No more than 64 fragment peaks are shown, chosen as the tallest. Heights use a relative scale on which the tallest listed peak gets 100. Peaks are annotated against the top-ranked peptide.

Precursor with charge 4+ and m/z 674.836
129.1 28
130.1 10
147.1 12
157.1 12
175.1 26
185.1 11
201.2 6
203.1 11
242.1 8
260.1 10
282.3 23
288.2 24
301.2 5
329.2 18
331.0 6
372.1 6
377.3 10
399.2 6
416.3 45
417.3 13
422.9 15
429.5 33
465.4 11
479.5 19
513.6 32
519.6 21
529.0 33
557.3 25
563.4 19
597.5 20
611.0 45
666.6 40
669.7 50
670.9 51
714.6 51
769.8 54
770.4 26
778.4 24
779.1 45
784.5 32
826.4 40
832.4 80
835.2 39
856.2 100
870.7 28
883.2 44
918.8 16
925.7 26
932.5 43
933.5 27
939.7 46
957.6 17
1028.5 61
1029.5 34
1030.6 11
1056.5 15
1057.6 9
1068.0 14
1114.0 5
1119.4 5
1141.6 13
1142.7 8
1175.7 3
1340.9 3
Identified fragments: 832.4 y21³⁺; 1028.5 b9; 714.6 y12²⁺; 670.9 b12²⁺; 835.2 y14²⁺; 1029.5 b9 iso1; 529.0 y9²⁺; 870.7 y15²⁺; 175.1 y1; 557.3 y14³⁺; 778.4 y13²⁺; 282.3 y5²⁺; 519.6 y13³⁺; 597.5 y10²⁺; 563.4 y5; 479.5 b8²⁺; 329.2 y3; 957.6 b8; 1056.5 y9; 422.9 b7²⁺; 1141.6 b10; 157.1 y1-H2O; 185.1 b2-H2O; 203.1 b2; 1057.6 y9 iso1; 1142.7 b10 iso1; 331.0 b3; 1119.4 y19²⁺; 1340.9 b12
Call: MAQERLDLAIQAYHHQNNPHGPR, 0.99
Mods: none
Theoretical neutral mass: 2695.3150 Da
Share of listed intensity explained: 43%
Bonds covered: 14 of 22
Order not shown by the fragments: M1-A2, R5-D7, H15-N18, P19-H20, G21-P22

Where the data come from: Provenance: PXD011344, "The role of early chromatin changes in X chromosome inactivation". The sample comes from Mus musculus. Sample details: strain: TX1072 female embryonic stem cell line or derived clone; material: embryonic stem cell nuclear extract; extract: anti-FLAG immunoprecipitation, on-bead digest. The proteins were cleaved with trypsin. The spectra come from Orbitrap Fusion, and fragmentation was by HCD. Expect fragment mass errors of up to 0.5 m/z.